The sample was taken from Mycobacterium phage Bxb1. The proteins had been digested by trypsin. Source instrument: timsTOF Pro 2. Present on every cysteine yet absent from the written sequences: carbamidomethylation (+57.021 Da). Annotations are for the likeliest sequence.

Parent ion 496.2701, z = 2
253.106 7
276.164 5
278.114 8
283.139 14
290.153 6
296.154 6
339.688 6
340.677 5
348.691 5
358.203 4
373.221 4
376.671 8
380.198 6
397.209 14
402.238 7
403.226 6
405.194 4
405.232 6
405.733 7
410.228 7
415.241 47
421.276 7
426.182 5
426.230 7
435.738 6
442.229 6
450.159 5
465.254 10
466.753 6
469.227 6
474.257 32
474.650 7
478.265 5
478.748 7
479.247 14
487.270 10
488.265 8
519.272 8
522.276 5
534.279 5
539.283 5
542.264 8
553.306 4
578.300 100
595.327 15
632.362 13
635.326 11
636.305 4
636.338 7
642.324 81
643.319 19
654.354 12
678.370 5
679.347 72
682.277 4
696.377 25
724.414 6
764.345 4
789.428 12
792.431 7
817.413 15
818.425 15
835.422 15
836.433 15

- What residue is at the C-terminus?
  R, that is, arginine.

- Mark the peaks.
  595.327 = y(4), 696.377 = y(5), 348.691 = y(5)++, 405.232 = y(6)++, 296.154 = b(3), 397.209 = b(4), 817.413 = b(7), 415.241 = y(3)-NH3, 578.300 = y(4)-NH3, 678.370 = y(5)-H2O, 679.347 = y(5)-NH3, 339.688 = y(5)-H2O++, 792.431 = y(6)-NH3, 542.264 = b(5)-H2O, 487.270 = precursor-H2O++, 479.247 = int LTYT

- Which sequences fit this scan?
  (pyro)-QALTYTRR (confidence 0.99)

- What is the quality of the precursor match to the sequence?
  The expected m/z is 496.2696, making the error +1.0 ppm.

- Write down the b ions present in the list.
  b3, b4 and b7.

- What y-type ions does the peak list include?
  y4, y5 and y6.